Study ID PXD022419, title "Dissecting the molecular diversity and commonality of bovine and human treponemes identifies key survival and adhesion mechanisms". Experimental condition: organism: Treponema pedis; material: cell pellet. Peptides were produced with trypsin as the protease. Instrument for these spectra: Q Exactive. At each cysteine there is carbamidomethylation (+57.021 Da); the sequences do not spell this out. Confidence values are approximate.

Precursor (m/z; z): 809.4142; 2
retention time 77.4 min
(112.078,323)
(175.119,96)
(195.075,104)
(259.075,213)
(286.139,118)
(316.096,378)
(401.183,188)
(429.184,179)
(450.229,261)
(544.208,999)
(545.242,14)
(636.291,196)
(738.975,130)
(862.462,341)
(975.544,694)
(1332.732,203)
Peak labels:
y1	175.119
y4	450.229
y6	636.291
y8	862.462
y9	975.544
b2	259.075
b3	316.096
b4	429.184
b5	544.208
b2-64	195.075
a4	401.183
internal-GLD	286.139
Proposed peptide: (-17.03)-QM(+15.99)GLDVLLLADSTSR
Match confidence: high
Also possible: nothing close
Mods: cyclisation to pyroglutamate on the N-terminus and oxidation on M2
Intensity explained: 85%
Backbone bonds with an ion: 9 of 14
Neutral mass: 1616.814 Da